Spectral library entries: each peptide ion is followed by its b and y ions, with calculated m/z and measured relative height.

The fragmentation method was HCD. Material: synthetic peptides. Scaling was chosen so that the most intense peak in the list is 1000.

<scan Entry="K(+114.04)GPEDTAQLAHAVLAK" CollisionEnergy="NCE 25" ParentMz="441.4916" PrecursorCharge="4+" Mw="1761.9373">
<mass>147.113 218.150 263.635 300.167 319.703 321.148 331.234 341.210 355.221 371.672 374.893 397.219 411.763 430.302 475.793 488.600 501.340 507.607 511.311 526.262 561.835 619.349 638.398 641.289 683.870 709.436 732.396 742.337 813.374 822.520 950.578 1021.615</mass>
<RelativeIntensity>180 120 140 470 180 100 110 30 210 130 150 80 510 60 560 300 140 40 1000 230 420 720 200 440 220 260 40 270 50 210 70 30</RelativeIntensity>
<annotation>"y1" "y2" "b4++" "b2" "y6++" "b5++" "y3" "y10+++" "y7++" "b6++" "y11+++" "b3" "y8++" "y4" "y9++" "y14+++" "y5" "y15+++" "y10++" "b4" "y11++" "y12++" "y6" "b5" "y13++" "y7" "y14++" "b6" "b7" "y8" "y9" "y10"</annotation>
</scan>

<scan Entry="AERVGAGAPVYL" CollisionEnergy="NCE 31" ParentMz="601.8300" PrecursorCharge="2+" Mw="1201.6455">
<mass>132.102 295.165 356.690 357.188 405.217 454.751 491.286 513.278 536.283 584.315 641.337 712.374 809.426 908.495 1071.558</mass>
<RelativeIntensity>50 480 80 40 240 40 90 10 10 30 60 700 30 1000 90</RelativeIntensity>
<annotation>"y1" "y2" "b8++" "b3" "b9++" "b10++" "y4" "b5" "b11++" "b6" "b7" "b8" "b9" "b10" "b11"</annotation>
</scan>

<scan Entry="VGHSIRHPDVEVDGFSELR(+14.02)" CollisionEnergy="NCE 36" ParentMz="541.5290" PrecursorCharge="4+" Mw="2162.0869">
<mass>157.097 189.135 259.650 294.156 302.219 333.842 381.188 394.220 431.261 494.272 500.260 518.293 549.794 614.315 650.373 663.849 665.362 721.363 722.383 749.873 757.368 787.432 823.408 837.410 935.476 999.512</mass>
<RelativeIntensity>10 200 20 110 490 20 70 20 270 30 710 1000 250 770 120 200 140 130 160 180 20 240 60 30 20 60</RelativeIntensity>
<annotation>"b2" "y1" "y4++" "b3" "y2" "b9+++" "b4" "b7++" "y3" "b5" "b9++" "y4" "b10++" "b11++" "b6" "b12++" "y5" "b13++" "y6" "b14++" "y13++" "b7" "b15++" "y7" "y16++" "b9"</annotation>
</scan>

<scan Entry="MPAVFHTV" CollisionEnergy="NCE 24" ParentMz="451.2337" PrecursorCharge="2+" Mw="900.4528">
<mass>219.134 229.101 300.138 342.170 356.193 385.713 392.694 399.206 503.261 546.274 602.330 673.367 683.333 770.420</mass>
<RelativeIntensity>80 80 70 30 40 1000 110 30 90 10 80 270 60 530</RelativeIntensity>
<annotation>"y2" "b2" "b3" "b6++" "y3" "y7++" "b7++" "b4" "y4" "b5" "y5" "y6" "b6" "y7"</annotation>
</scan>

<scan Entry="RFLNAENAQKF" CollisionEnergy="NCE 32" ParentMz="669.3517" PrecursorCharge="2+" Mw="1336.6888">
<mass>166.086 294.181 301.674 304.177 366.195 417.261 422.240 423.217 458.735 493.277 531.304 586.812 602.341 607.320 731.383 807.400 845.426 916.464 921.442 1044.522 1172.617</mass>
<RelativeIntensity>20 420 20 30 30 80 30 60 150 20 130 10 200 30 400 10 430 520 10 1000 30</RelativeIntensity>
<annotation>"y1" "y2" "b5++" "b2" "b6++" "b3" "y3" "b7++" "b8++" "y4" "b4" "b10++" "b5" "y5" "b6" "y7" "b7" "b8" "y8" "b9" "b10"</annotation>
</scan>

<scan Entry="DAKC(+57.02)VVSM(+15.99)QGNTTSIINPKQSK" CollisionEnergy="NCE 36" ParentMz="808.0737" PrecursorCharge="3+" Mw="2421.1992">
<mass>147.113 187.071 234.145 294.179 315.166 351.201 362.203 380.687 407.743 475.197 490.298 507.801 546.744 558.325 574.265 587.351 608.848 654.290 673.334 701.394 758.410 760.366 814.478 875.444 907.401 927.562 1014.594 1035.460 1092.481 1115.642 1216.690 1330.733 1387.754</mass>
<RelativeIntensity>190 70 160 40 120 60 230 10 40 310 130 30 30 40 290 1000 30 60 330 410 20 80 330 30 40 100 200 30 20 140 60 20 20</RelativeIntensity>
<annotation>"y1" "b2" "y2" "y5++" "b3" "y6++" "y3" "b7++" "y7++" "b4" "y4" "y9++" "b10++" "y10++" "b5" "y5" "y11++" "b12++" "b6" "y6" "y14++" "b7" "y7" "y16++" "b8" "y8" "y9" "b9" "b10" "y10" "y11" "y12" "y13"</annotation>
</scan>

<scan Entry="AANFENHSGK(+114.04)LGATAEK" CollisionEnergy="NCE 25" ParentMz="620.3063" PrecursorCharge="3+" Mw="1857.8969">
<mass>143.081 147.113 257.124 276.155 345.195 347.193 404.193 448.240 466.264 494.775 519.277 533.235 538.291 576.299 585.768 606.820 642.310 663.842 689.383 706.339 728.363 801.897 856.903 858.919 894.437 988.542 1075.574</mass>
<RelativeIntensity>170 50 140 20 10 20 40 40 30 10 30 20 40 320 90 70 80 190 200 20 460 690 30 1000 90 30 40</RelativeIntensity>
<annotation>"b2" "y1" "b3" "y2" "y7++" "y3" "b4" "y4" "y8++" "y9++" "y5" "b5" "y10++" "y6" "b10++" "y11++" "b11++" "y12++" "y7" "b13++" "y13++" "y14++" "b16++" "y15++" "y16++" "y9" "y10"</annotation>
</scan>

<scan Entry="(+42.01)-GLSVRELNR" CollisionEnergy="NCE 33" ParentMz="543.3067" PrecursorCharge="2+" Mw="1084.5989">
<mass>175.119 213.123 289.162 300.155 399.224 402.246 493.791 531.289 555.325 684.367 797.452 911.495</mass>
<RelativeIntensity>1000 380 110 510 70 310 100 370 120 310 190 690</RelativeIntensity>
<annotation>"y1" "b2" "y2" "b3" "b4" "y3" "y8++" "y4" "b5" "b6" "b7" "b8"</annotation>
</scan>

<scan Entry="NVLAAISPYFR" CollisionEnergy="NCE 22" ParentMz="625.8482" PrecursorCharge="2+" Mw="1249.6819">
<mass>175.119 214.119 327.203 398.240 469.277 519.293 582.303 582.361 669.336 782.420 853.457 924.494 1037.578</mass>
<RelativeIntensity>40 750 610 410 520 180 250 120 1000 660 790 910 820</RelativeIntensity>
<annotation>"y1" "b2" "b3" "b4" "b5" "y9++" "y4" "b6" "y5" "y6" "y7" "y8" "y9"</annotation>
</scan>

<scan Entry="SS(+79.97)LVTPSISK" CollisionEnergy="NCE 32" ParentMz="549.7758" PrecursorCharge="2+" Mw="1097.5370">
<mass>147.113 234.145 255.038 266.160 316.684 347.229 368.122 434.261 506.260 531.314 632.361 731.430 844.514</mass>
<RelativeIntensity>120 180 40 20 20 50 30 100 40 700 1000 620 60</RelativeIntensity>
<annotation>"y1" "y2" "b2" "y5++" "y6++" "y3" "b3" "y4" "y9++" "y5" "y6" "y7" "y8"</annotation>
</scan>

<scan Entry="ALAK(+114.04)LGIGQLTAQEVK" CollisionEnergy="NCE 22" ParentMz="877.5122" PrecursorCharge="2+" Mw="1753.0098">
<mass>147.113 185.128 246.181 256.166 375.224 498.303 503.282 574.320 611.388 668.409 675.367 749.933 754.925 781.493 785.452 804.459 838.515 841.994 916.510 966.573 973.531 1079.657 1086.615 1143.637 1180.705 1251.742 1256.721 1379.801 1508.843 1569.896 1607.911</mass>
<RelativeIntensity>70 40 120 40 100 360 110 130 740 120 160 350 90 520 550 100 80 30 100 80 780 100 150 1000 90 70 510 50 70 10 40</RelativeIntensity>
<annotation>"y1" "b2" "y2" "b3" "y3" "b4" "y4" "y5" "b5" "b6" "y6" "y13++" "b14++" "b7" "y14++" "b15++" "b8" "y15++" "y8" "b9" "y9" "b10" "y10" "y11" "b11" "b12" "y12" "b13" "b14" "y14" "b15"</annotation>
</scan>

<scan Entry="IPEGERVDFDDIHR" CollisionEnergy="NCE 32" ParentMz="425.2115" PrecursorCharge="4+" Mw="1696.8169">
<mass>156.593 175.119 211.144 213.135 270.648 312.178 328.162 401.696 425.262 453.553 528.918 540.289 586.794 637.288 651.315 655.316 679.826 744.347 762.360 802.384 917.411</mass>
<RelativeIntensity>130 540 50 250 70 560 30 50 600 30 220 350 70 50 40 140 830 1000 20 160 70</RelativeIntensity>
<annotation>"y2++" "y1" "b2" "y3++" "y4++" "y2" "y5++" "y6++" "y3" "y11+++" "y13+++" "y4" "y9++" "b11++" "y10++" "y5" "y11++" "y12++" "b13++" "y6" "y7"</annotation>
</scan>

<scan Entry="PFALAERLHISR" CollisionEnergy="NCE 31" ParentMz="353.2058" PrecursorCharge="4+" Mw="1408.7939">
<mass>175.119 245.128 256.651 262.151 304.179 313.193 316.166 345.863 365.552 375.235 389.232 391.243 393.219 429.250 438.254 449.761 455.764 491.283 512.294 547.825 574.832 583.344 625.378 785.430 898.515</mass>
<RelativeIntensity>330 150 40 290 20 10 120 10 60 200 20 120 70 20 50 20 200 880 90 1000 60 760 60 20 10</RelativeIntensity>
<annotation>"y1" "b2" "y4++" "y2" "y7+++" "y5++" "b3" "b9+++" "y9+++" "y3" "y10+++" "y6++" "b7++" "b4" "y11+++" "b8++" "y7++" "y8++" "y4" "y9++" "b10++" "y10++" "y5" "b7" "b8"</annotation>
</scan>

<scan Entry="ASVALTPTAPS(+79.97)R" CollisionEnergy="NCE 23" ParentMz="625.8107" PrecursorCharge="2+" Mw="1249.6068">
<mass>175.119 258.145 329.182 439.170 442.266 497.242 543.314 708.308 809.355 922.439 993.477</mass>
<RelativeIntensity>40 110 250 70 210 30 250 1000 560 270 190</RelativeIntensity>
<annotation>"y1" "b3" "b4" "y3" "b5" "y9++" "b6" "y6" "y7" "y8" "y9"</annotation>
</scan>